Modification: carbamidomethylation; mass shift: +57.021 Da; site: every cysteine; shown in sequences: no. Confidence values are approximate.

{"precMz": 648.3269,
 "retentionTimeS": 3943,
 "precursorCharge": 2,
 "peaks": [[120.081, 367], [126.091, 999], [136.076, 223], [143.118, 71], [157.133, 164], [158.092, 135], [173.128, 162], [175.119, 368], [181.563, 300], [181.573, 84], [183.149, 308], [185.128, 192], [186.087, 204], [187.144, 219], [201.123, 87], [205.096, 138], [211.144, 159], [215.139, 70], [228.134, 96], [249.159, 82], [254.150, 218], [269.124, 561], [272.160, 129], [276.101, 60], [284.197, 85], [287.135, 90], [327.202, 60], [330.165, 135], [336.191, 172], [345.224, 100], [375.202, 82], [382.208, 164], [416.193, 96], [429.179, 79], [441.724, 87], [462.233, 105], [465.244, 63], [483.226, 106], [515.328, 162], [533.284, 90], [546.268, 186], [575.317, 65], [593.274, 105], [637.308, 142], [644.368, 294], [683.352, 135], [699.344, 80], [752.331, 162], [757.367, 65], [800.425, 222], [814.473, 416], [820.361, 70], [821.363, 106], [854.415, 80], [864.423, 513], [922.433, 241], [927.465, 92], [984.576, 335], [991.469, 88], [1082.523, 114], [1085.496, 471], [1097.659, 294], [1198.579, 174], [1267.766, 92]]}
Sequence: PLYK[+42.0106]DFWER - firm
Modifications: acetylation on K4; Chemical formula: C63H86N14O16; Calculated monoisotopic mass: 1294.6346 Da; Matched intensity: 35%; Backbone bonds with an ion: 6 of 8; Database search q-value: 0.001; Protein: S-adenosyl-L-methionine-dependent tRNA 4-demethylwyosine synthase (TYW1, Q08960); Species: Saccharomyces cerevisiae; Neutral mass: 1294.639 Da
Annotated peaks: 175.119 = y(1); 637.308 = y(4); 752.331 = y(5); 922.433 = y(6); 1085.496 = y(7); 1198.579 = y(8); 211.144 = b(2); 330.165 = b(5)++; 158.092 = y(1)-NH3; 287.135 = y(2)-NH3; 183.149 = a(2); 120.081 = immonium F; 126.091 = immonium K(ac)-NH3; 136.076 = immonium Y; 143.118 = immonium K(ac)

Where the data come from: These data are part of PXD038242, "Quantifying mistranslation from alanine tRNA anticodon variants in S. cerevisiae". Biological source: Saccharomyces cerevisiae. Recorded for this sample: material: cells; medium: medium lacking leucine and uracil. Protein digestion was performed with trypsin. The peptide ions were fragmented by HCD; the mass spectrometer was Orbitrap Eclipse.